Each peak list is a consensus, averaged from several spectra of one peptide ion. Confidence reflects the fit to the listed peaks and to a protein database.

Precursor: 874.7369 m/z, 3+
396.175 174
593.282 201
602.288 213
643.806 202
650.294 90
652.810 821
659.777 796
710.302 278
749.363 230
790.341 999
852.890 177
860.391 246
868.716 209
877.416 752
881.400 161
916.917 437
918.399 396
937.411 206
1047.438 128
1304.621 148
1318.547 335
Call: QHGAQAGVQPGTATPSSEGAPGENMSR
Estimated confidence: very likely
Modifications: none | Molecular formula: C105H168N36O41S | Calculated mass: 2621.1888 Da
Fragment assignments: 602.29: b13^2+, 643.81: b14-H2O^2+, 650.29: b7, 652.81: b14^2+, 659.78: y13^2+, 710.30: y14^2+, 749.36: b8, 790.34: y7, 852.89: b18^2+, 860.39: b9-NH3, 868.72: p-H2O^3+, 877.42: b9, 881.40: b19^2+, 916.92: b20^2+, 918.40: y9, 937.41: y19^2+, 1047.44: y10, 1304.62: b14, 1318.55: y13

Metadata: Organism of origin: Zea mays. Frag. method: CID.